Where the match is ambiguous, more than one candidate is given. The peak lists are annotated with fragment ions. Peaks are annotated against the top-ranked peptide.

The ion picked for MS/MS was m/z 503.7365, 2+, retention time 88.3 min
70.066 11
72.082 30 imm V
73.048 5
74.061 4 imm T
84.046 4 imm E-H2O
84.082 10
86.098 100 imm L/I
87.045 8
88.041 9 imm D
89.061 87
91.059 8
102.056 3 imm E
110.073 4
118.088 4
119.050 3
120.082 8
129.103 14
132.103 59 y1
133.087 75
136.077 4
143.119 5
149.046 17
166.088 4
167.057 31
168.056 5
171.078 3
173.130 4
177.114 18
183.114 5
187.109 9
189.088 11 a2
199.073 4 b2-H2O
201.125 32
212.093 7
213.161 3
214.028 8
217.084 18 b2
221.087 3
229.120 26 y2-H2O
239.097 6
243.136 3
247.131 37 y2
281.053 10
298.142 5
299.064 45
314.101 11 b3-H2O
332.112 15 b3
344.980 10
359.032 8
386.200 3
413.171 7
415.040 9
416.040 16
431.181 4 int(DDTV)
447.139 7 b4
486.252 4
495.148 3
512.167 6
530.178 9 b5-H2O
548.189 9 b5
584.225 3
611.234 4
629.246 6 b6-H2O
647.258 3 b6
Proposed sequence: SEDDTVLDL (confident)
Modifications: none
Theoretical neutral mass: 1005.4502 Da
Precursor error: +8.2 ppm
Bonds covered: 7 of 8
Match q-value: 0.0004
From protein: Ubiquitin-like domain-containing CTD phosphatase 1 (UBLCP1, Q8WVY7)
Protein positions: 20-28
Measured neutral mass: 1005.458 Da

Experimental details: Biological source: Homo sapiens. The sample: strain: HAP1; material: cultured cells; extract: HLA class I immunopeptides (W6/32 immunoprecipitation). Digestion protocol: none (no protease). The peptide ions were fragmented by HCD; the mass spectrometer was Q Exactive HF.